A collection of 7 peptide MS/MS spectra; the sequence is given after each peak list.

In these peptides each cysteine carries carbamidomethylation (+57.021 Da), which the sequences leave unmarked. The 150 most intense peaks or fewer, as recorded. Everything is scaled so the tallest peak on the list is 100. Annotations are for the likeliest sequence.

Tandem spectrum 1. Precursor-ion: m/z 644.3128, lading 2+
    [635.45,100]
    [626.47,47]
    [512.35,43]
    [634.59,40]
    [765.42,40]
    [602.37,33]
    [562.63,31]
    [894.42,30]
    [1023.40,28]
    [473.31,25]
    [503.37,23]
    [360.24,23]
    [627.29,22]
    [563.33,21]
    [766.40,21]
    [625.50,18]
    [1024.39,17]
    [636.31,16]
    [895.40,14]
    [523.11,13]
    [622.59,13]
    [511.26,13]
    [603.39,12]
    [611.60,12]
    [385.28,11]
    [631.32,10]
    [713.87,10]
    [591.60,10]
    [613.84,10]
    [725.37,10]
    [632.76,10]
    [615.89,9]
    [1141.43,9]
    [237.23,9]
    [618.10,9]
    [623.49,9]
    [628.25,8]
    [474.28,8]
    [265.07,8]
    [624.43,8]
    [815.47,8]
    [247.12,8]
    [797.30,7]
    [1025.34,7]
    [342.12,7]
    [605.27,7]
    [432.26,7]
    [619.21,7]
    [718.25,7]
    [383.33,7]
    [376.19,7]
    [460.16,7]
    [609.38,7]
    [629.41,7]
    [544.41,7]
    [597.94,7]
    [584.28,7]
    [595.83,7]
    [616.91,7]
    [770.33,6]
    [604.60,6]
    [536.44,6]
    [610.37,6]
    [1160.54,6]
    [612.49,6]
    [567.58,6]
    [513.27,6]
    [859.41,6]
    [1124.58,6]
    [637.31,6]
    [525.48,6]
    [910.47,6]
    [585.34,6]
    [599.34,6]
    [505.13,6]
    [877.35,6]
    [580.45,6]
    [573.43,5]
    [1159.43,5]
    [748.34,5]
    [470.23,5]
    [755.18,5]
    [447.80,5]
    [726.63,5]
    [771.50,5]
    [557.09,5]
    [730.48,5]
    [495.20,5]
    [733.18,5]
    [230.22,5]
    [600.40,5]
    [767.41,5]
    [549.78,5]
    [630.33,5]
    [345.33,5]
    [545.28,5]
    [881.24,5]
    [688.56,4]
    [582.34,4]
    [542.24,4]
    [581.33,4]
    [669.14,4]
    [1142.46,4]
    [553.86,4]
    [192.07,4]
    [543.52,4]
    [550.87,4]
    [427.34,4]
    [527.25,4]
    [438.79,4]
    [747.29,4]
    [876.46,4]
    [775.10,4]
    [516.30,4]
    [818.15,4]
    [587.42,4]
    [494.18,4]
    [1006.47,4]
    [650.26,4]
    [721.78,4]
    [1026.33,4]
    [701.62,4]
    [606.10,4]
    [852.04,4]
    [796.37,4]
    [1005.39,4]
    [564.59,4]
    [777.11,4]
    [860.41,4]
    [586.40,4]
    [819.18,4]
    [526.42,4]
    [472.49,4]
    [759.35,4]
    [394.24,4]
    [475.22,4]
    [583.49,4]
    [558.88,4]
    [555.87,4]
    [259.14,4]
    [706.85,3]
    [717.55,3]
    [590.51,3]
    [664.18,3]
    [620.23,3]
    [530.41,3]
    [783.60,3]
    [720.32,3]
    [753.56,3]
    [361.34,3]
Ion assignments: 237.23 -> a2 | 247.12 -> b2-18 | 265.07 -> b2 | 360.24 -> y3 | 361.34 -> y3 13C | 376.19 -> b3-18 | 394.24 -> b3 | 473.31 -> y4 | 474.28 -> y4 13C | 495.20 -> a4 | 503.37 -> y8-18(2+) | 505.13 -> b4-18 | 512.35 -> y8(2+) | 523.11 -> b4 | 562.63 -> y9(2+) | 602.37 -> y5 | 603.39 -> y5 13C | 635.45 -> parent-18(2+) | 765.42 -> y6 | 766.40 -> y6 13C | 797.30 -> b6-18 | 876.46 -> y7-18 | 894.42 -> y7 | 895.40 -> y7 13C | 1006.47 -> y8-17 | 1023.40 -> y8 | 1024.39 -> y8 13C | 1141.43 -> b9 | 1142.46 -> b9 13C
Proposed sequence: YTEEYELGRK
Confidence: secure

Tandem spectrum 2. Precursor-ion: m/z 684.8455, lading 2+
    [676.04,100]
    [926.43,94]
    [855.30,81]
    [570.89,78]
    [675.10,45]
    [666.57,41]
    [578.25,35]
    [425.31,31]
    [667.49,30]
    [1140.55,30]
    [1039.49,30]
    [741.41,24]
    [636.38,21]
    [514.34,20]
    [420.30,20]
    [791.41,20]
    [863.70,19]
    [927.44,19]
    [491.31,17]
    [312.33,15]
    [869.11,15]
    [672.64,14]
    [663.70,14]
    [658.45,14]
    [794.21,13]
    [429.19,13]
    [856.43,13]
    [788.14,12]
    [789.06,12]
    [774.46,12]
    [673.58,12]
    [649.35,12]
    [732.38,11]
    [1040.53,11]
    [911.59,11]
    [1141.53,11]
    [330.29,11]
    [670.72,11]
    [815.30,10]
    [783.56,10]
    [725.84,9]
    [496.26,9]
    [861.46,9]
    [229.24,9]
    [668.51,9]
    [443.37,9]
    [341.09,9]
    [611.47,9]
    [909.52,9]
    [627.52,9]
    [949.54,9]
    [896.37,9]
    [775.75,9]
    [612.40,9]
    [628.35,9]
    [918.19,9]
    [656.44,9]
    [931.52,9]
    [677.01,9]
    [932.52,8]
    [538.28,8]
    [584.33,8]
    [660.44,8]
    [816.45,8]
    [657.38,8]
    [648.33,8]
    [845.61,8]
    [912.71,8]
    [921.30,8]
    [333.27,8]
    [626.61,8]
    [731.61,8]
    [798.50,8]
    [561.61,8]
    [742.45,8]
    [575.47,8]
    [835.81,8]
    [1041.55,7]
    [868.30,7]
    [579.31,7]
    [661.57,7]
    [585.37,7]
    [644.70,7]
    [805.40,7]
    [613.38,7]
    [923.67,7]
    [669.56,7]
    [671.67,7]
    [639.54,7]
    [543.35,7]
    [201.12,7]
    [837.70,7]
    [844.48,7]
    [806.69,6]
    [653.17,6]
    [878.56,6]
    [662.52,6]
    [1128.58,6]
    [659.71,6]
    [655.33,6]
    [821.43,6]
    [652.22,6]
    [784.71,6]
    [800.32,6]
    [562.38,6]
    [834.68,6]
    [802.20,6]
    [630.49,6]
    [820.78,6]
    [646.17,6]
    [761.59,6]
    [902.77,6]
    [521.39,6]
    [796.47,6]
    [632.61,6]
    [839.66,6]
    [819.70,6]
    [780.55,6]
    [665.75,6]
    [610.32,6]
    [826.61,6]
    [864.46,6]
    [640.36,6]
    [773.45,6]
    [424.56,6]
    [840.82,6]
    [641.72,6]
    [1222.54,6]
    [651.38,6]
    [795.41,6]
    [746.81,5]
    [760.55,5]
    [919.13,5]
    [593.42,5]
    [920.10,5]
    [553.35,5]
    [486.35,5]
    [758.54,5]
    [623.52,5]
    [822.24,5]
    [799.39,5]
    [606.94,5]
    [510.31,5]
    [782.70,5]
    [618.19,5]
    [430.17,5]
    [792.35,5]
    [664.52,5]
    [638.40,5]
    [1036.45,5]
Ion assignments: 201.12 -> a2 | 229.24 -> b2 | 330.29 -> b3 | 333.27 -> y2 | 420.30 -> y3 | 425.31 -> b4-18 | 443.37 -> b4 | 486.35 -> a5 | 491.31 -> y4 | 496.26 -> b5-18 | 514.34 -> b5 | 570.89 -> y10(2+) | 578.25 -> y5 | 579.31 -> y5 13C | 610.32 -> b6-18 | 627.52 -> y11(2+) | 676.04 -> parent-18(2+) | 741.41 -> y6 | 742.45 -> y6 13C | 773.45 -> b7-18 | 774.46 -> b7-17 | 791.41 -> b7 | 792.35 -> b7 13C | 855.30 -> y7 | 856.43 -> y7 13C | 861.46 -> b8-17 | 878.56 -> b8 | 926.43 -> y8 | 927.44 -> y8 13C | 931.52 -> b9-18 | 949.54 -> b9 | 1036.45 -> b10 | 1039.49 -> y9 | 1040.53 -> y9 13C | 1140.55 -> y10 | 1141.53 -> y10 13C | 1222.54 -> b11
Proposed sequence: DITLANYSASWK
Confidence: secure

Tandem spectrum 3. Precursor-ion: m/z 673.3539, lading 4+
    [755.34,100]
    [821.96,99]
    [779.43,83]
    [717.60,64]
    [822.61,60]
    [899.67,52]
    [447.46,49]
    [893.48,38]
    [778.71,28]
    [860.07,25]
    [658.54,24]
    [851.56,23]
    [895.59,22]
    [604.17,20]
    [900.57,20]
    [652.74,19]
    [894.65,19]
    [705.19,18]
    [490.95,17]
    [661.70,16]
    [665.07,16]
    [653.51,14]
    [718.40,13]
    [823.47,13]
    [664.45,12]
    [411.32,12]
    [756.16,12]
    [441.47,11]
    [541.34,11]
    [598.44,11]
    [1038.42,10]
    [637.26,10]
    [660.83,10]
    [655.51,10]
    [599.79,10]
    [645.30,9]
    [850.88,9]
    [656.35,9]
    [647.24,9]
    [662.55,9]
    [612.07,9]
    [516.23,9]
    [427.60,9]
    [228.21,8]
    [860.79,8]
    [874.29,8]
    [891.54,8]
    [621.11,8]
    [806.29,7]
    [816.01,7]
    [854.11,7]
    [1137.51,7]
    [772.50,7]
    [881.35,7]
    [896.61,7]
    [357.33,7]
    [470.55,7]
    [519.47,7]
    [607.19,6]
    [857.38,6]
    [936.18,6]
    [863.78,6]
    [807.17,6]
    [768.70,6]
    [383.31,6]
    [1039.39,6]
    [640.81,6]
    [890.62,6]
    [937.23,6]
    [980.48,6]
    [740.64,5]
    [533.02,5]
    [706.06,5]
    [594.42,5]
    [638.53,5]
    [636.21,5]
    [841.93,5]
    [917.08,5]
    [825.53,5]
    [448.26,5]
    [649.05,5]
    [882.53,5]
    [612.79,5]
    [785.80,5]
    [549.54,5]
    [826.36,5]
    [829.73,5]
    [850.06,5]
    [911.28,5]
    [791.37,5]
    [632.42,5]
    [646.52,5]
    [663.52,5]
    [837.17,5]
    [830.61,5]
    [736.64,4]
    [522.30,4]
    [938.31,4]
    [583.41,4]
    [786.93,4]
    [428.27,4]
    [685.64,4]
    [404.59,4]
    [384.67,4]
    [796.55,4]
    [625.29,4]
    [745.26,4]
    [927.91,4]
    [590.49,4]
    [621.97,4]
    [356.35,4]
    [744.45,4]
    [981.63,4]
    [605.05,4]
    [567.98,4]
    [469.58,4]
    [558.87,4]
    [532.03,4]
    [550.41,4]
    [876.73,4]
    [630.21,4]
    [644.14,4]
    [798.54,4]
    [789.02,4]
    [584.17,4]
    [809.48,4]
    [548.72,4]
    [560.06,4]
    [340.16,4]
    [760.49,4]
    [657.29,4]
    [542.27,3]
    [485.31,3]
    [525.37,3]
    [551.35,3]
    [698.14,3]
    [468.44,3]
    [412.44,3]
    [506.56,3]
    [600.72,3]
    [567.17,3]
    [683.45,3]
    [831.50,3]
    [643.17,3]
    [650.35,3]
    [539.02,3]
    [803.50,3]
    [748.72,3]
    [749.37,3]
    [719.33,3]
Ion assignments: 228.21 -> b2 | 428.27 -> b4 | 447.46 -> y7(2+) | 541.34 -> b5 | 542.27 -> b5 13C | 705.19 -> y12(2+) | 717.60 -> y18(3+) | 755.34 -> y19(3+) | 860.07 -> y22(3+) | 874.29 -> y15(2+) | 893.48 -> y7 | 894.65 -> y7 13C | 899.67 -> b16(2+)
Proposed sequence: LNEALECNPLKPVYGVPLEEHLR
Confidence: secure

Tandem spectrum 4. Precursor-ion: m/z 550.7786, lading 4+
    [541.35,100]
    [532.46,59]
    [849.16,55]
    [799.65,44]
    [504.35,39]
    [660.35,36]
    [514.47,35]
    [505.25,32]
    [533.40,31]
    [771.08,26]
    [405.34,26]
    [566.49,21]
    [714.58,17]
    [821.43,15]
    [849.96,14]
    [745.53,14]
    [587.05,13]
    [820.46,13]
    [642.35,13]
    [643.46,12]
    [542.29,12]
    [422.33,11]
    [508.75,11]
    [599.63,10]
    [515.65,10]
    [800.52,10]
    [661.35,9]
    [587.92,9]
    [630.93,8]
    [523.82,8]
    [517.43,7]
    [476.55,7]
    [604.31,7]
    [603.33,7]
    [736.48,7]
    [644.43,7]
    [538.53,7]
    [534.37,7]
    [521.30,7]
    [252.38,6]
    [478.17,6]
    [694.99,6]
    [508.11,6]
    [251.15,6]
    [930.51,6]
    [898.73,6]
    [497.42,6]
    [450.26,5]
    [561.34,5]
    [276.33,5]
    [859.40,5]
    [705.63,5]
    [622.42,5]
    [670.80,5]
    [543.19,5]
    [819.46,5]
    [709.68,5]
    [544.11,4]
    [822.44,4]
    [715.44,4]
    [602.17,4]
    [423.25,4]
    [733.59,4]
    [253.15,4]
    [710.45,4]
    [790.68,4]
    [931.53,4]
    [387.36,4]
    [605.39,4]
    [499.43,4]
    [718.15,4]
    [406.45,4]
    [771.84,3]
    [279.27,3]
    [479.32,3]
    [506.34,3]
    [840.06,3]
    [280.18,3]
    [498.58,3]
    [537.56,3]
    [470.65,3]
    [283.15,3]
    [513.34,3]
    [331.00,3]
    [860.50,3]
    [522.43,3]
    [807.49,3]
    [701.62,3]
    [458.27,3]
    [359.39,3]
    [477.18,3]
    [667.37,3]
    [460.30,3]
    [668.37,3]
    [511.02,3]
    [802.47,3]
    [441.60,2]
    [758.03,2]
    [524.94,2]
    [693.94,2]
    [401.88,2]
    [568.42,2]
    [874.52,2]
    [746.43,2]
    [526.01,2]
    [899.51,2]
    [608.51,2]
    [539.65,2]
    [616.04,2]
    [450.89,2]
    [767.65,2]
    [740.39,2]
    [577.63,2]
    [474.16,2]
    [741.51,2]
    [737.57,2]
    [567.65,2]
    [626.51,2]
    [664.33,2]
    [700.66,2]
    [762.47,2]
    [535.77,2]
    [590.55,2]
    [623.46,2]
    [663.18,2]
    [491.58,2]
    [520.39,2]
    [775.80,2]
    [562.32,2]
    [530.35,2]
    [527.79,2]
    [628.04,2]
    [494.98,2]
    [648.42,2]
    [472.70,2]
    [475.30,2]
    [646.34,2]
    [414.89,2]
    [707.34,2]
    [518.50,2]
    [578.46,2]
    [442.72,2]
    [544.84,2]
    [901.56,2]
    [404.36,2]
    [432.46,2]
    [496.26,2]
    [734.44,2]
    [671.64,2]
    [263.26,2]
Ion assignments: 405.34 -> y3 | 406.45 -> y3 13C | 504.35 -> y4 | 514.47 -> b12(3+) | 566.49 -> b14(3+) | 599.63 -> b15(3+) or b9(2+) | 630.93 -> y16(3+) | 642.35 -> y6-18 or b16(3+) | 660.35 -> y6 | 661.35 -> y6 13C | 667.37 -> b5 | 714.58 -> b11(2+) | 771.08 -> b12(2+) | 799.65 -> b13(2+) | 849.16 -> b14(2+) | 874.52 -> y8
Proposed sequence: FYIDKHCHPQTIGVVETR
Confidence: secure

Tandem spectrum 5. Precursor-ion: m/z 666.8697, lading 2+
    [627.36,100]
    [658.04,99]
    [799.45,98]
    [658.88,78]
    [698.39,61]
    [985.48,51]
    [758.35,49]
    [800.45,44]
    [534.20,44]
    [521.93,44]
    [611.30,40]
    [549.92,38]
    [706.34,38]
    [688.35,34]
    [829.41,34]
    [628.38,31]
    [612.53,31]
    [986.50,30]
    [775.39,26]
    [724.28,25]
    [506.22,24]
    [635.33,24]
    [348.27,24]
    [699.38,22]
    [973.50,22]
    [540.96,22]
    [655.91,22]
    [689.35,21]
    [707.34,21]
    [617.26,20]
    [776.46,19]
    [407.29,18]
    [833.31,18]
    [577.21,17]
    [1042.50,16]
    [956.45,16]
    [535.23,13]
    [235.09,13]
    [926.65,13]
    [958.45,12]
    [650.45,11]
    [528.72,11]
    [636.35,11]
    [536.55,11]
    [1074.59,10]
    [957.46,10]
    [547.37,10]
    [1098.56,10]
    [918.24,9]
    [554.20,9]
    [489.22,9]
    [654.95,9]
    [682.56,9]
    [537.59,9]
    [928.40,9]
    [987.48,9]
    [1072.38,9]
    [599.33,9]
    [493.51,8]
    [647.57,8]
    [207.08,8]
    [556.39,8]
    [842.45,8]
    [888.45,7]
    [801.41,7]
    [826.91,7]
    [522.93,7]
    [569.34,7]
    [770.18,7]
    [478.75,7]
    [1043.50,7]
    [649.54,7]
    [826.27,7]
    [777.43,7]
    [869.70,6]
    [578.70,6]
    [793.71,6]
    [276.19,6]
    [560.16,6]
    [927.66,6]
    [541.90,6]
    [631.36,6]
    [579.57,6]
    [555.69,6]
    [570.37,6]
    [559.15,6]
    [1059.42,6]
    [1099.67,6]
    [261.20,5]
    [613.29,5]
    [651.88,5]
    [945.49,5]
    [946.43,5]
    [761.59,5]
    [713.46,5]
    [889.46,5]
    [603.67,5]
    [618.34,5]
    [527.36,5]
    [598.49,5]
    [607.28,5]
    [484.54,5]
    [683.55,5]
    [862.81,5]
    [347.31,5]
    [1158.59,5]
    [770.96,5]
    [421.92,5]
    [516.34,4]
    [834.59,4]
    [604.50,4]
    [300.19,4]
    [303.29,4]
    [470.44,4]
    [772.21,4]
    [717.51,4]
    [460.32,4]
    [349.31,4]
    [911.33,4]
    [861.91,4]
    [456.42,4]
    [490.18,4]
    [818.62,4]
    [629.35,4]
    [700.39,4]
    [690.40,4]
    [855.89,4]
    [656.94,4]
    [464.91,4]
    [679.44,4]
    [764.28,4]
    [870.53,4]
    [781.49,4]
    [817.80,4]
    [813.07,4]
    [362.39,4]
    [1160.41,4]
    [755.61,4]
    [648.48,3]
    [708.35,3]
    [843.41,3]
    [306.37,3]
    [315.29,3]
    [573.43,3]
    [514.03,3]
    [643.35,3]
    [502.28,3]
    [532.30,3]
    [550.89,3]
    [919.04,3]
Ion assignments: 207.08 -> a2 | 235.09 -> b2 | 348.27 -> b3 | 493.51 -> y8(2+) | 506.22 -> a4 | 516.34 -> b4-18 | 534.20 -> b4 | 535.23 -> b4 13C | 549.92 -> y9(2+) | 617.26 -> b5-18 | 618.34 -> b5-18 13C | 627.36 -> y5 | 628.38 -> y5 13C | 635.33 -> b5 | 636.35 -> b5 13C | 658.04 -> parent-18(2+) | 688.35 -> b6-18 | 698.39 -> y6 | 699.38 -> y6 13C | 706.34 -> b6 | 707.34 -> b6 13C | 775.39 -> a7 | 781.49 -> y7-18 | 799.45 -> y7 | 800.45 -> y7 13C | 985.48 -> y8 | 986.50 -> y8 13C | 1098.56 -> y9 | 1099.67 -> y9 13C | 1158.59 -> b10
Proposed sequence: SFLWTAPELLR
Confidence: secure

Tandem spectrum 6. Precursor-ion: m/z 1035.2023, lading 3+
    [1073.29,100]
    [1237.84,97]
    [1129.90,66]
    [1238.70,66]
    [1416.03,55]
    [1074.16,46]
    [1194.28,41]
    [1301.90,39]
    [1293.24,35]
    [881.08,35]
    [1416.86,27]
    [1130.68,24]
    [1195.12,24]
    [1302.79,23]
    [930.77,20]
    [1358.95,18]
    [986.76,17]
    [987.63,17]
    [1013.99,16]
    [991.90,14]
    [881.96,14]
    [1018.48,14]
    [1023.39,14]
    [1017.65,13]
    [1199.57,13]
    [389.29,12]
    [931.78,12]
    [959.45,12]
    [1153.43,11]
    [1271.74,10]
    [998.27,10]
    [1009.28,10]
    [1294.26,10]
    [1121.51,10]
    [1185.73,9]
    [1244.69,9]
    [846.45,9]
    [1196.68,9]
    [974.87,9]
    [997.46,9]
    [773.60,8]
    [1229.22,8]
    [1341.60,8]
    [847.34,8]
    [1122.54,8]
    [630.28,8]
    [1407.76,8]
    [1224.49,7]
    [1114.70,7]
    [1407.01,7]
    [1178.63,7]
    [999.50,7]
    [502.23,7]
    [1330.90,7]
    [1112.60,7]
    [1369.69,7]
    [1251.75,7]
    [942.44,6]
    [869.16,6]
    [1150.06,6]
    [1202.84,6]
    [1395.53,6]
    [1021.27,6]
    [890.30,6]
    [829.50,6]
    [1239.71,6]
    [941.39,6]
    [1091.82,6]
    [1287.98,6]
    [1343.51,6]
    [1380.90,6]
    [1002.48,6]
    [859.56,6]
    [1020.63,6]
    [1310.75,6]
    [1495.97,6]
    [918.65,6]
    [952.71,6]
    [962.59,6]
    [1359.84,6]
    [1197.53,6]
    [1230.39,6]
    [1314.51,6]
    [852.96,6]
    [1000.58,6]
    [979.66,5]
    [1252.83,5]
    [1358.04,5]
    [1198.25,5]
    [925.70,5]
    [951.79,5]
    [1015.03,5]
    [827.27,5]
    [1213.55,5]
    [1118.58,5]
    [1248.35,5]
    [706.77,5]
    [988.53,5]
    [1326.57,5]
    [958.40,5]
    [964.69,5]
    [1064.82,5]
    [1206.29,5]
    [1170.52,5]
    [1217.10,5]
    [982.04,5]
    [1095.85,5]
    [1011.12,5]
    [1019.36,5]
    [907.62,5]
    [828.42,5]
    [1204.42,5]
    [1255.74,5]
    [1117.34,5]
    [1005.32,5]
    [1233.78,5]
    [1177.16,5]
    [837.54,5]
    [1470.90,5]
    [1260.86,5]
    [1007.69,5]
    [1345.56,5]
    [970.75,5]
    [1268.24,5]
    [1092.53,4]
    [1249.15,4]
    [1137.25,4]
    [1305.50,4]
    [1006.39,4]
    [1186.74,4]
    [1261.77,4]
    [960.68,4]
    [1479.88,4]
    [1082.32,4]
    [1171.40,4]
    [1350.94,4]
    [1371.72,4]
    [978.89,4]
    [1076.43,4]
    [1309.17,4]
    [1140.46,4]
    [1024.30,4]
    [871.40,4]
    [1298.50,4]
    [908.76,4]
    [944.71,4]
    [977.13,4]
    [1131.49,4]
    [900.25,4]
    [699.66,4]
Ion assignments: 389.29 -> b3 | 502.23 -> b4 | 630.28 -> b5 | 773.60 -> y14(2+) | 846.45 -> b7 | 881.08 -> y16(2+) | 930.77 -> y17(2+) | 959.45 -> b8 | 1073.29 -> y20(2+) | 1129.90 -> y21(2+) | 1194.28 -> y22(2+) | 1237.84 -> y23(2+) | 1244.69 -> b11 | 1301.90 -> y24(2+) | 1416.03 -> y26(2+)
Proposed sequence: ICDLQSEIGDLVSQVEEVRDSALSLISK
Confidence: probable

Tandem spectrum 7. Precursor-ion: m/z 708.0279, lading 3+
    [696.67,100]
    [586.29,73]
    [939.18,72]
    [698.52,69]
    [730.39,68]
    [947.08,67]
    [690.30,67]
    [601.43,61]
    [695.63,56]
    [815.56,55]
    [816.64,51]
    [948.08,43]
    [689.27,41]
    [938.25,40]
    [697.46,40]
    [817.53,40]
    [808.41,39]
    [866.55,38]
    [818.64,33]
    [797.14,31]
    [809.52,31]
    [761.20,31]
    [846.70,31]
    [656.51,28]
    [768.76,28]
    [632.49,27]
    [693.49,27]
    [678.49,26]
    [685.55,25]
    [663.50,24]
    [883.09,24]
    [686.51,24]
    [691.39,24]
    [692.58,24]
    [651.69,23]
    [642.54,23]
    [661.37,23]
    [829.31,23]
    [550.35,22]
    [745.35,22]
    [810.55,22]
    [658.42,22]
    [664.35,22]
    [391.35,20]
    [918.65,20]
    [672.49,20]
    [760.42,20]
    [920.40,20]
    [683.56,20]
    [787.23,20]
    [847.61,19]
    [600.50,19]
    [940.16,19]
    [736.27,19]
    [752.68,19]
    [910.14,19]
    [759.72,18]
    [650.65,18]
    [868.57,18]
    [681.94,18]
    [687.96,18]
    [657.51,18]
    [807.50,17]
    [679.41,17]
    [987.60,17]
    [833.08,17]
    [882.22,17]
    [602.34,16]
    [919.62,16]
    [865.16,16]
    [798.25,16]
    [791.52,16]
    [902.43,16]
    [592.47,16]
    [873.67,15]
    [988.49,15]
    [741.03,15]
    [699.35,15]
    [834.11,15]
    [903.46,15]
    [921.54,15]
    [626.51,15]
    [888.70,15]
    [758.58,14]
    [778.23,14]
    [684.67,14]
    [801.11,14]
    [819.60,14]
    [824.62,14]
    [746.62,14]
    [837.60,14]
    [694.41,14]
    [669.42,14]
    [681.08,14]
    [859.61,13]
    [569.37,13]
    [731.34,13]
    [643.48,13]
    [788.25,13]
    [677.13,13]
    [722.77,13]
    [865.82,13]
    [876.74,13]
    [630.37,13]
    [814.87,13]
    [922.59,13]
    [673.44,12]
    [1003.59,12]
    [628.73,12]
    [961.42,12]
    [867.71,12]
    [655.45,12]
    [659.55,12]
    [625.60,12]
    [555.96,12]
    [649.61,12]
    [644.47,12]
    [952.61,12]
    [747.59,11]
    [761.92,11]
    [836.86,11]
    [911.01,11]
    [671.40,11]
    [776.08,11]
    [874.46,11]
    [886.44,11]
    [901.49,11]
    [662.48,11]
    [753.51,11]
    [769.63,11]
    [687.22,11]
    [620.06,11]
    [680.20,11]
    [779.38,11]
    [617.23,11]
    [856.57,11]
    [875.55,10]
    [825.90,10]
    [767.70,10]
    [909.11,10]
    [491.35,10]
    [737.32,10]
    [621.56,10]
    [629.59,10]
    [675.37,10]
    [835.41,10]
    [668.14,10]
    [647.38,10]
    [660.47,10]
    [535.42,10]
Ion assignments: 391.35 -> y3 | 550.35 -> b5 | 601.43 -> y5 | 602.34 -> y5 13C | 696.67 -> b13(2+) | 730.39 -> y6 | 731.34 -> y6 13C | 761.20 -> b14(2+) | 866.55 -> b16(2+) | 920.40 -> b8 | 921.54 -> b8 13C
Proposed sequence: LSSVYQELGSDNVEPLPFK
Confidence: probable

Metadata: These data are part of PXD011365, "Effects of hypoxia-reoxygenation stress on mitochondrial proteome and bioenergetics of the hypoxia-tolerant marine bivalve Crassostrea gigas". Sample organism: Magallana gigas. The digesting enzyme was trypsin. Expect fragment mass errors of up to 0.5 m/z.